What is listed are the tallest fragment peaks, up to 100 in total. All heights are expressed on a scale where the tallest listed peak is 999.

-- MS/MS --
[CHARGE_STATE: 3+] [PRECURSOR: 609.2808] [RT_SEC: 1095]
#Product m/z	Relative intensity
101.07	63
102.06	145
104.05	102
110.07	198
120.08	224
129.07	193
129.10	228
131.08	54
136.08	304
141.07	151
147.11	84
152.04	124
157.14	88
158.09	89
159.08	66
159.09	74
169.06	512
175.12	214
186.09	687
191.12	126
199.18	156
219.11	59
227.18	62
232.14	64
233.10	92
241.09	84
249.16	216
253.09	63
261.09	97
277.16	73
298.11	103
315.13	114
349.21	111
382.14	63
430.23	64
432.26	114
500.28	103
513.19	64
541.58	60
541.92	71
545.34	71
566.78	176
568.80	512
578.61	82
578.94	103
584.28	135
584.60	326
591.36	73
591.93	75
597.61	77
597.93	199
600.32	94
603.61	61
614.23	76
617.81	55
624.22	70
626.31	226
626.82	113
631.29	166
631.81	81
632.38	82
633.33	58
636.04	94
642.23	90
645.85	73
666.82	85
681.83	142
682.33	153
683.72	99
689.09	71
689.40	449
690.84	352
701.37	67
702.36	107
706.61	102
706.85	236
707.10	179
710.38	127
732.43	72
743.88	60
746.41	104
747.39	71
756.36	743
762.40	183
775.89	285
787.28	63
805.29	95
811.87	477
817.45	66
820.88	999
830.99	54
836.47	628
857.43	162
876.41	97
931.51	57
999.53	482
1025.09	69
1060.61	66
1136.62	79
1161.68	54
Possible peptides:
1. GQEMEDHYFGSLKER: 99%
Mass error: +5.7 ppm
Intensity explained: 54%
Bond coverage: 11 of 14
Protein: Glutamate-ammonia ligase (DEACI_1898, A0A8S0WND1)
Annotation:
101.07: immonium Q
102.06: immonium E
104.05: immonium M
110.07: immonium H
120.08: immonium F
136.08: immonium Y
158.09: a2
169.06: b2-NH3
175.12: y1
186.09: b2
233.10: internal-EM-CO
253.09: internal-DH
261.09: internal-EM
298.11: b3-NH3
315.13: b3
382.14: internal-EDH
432.26: y3
500.28: y8++
545.34: y4
568.80: y9++
603.61: p-NH3+++
626.31: y10++
681.83: y11-H2O++
682.33: y11-H2O++ 13C
689.40: y6
690.84: y11++
756.36: y12++
811.87: y13-H2O++
820.88: y13++
836.47: y7
999.53: y8

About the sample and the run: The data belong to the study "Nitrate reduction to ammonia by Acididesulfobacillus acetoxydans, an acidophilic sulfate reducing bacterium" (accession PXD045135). Species sampled: Acididesulfobacillus acetoxydans. Proteins were proteolysed with trypsin. The instrument was Orbitrap Exploris 480, and the fragmentation method was HCD.